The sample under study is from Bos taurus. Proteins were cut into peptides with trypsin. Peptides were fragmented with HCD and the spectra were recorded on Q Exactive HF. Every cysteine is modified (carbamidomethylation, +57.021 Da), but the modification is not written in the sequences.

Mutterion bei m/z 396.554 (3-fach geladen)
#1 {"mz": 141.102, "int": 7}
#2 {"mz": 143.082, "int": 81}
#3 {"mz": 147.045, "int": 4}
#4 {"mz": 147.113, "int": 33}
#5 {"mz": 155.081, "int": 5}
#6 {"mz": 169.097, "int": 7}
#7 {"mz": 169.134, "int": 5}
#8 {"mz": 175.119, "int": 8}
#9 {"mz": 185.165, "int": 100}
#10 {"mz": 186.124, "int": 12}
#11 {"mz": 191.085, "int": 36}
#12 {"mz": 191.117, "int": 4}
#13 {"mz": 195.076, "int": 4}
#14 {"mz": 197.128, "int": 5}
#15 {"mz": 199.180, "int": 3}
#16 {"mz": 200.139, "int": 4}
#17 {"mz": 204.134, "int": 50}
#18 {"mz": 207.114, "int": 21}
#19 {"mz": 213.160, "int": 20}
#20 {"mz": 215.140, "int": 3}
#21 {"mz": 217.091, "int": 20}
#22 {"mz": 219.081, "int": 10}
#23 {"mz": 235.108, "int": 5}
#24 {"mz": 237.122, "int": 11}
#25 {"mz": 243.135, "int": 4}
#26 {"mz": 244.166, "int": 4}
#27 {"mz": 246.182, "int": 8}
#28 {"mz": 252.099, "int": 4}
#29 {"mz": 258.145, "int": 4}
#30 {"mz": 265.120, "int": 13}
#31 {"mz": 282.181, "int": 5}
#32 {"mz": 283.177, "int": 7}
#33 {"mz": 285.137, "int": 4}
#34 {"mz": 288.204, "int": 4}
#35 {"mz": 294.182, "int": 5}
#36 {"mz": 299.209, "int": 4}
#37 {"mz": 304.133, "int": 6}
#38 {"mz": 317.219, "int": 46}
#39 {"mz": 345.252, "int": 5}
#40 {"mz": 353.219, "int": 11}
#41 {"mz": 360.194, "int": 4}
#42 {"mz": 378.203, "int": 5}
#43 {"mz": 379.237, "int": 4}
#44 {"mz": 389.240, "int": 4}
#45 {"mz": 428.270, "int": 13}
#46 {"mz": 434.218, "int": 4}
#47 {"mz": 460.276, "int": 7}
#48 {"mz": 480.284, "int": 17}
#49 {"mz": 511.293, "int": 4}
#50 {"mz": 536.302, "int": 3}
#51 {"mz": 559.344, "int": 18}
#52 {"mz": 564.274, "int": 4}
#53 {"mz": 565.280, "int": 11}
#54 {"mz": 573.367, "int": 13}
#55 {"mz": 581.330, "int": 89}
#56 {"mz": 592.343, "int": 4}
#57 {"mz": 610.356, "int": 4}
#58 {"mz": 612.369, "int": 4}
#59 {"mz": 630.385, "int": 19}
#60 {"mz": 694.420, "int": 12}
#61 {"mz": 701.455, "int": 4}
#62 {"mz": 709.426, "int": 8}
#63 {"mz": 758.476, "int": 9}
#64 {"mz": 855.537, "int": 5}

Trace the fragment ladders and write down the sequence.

From precursor m/z 396.554 and charge 3+, the neutral mass comes to 1186.640 Da.

y ladder (C-terminus first), start = water + proton (19.018):
y1 147.113: +128.095 = K
y2 246.182: +99.069 = V
y3 345.252: +99.070 = V
y4 460.276: +115.024 = D
y5 573.367: +113.091 = L/I
y6 701.455: +128.088 = K
y7 758.476: +57.021 = G
y8 855.537: +97.061 = P
MH+ minus the last y ion: 332.11 = unidentified residues

Partial sequence: <332.11>PGKLDVVK. L is written for L/I.

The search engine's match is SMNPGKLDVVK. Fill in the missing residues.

SMN weighs 332.115, for the gap of 332.11.
Peptide mass: 1186.638 Da (calculated).

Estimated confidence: 0.99
What each peak is:
- y1, 147.113
- a2, 191.085
- b2, 219.081
- y2, 246.182
- y3, 345.252
- y8^2, 428.270
- y4, 460.276
- y5, 573.367
- y6, 701.455
- y7, 758.476
- y8, 855.537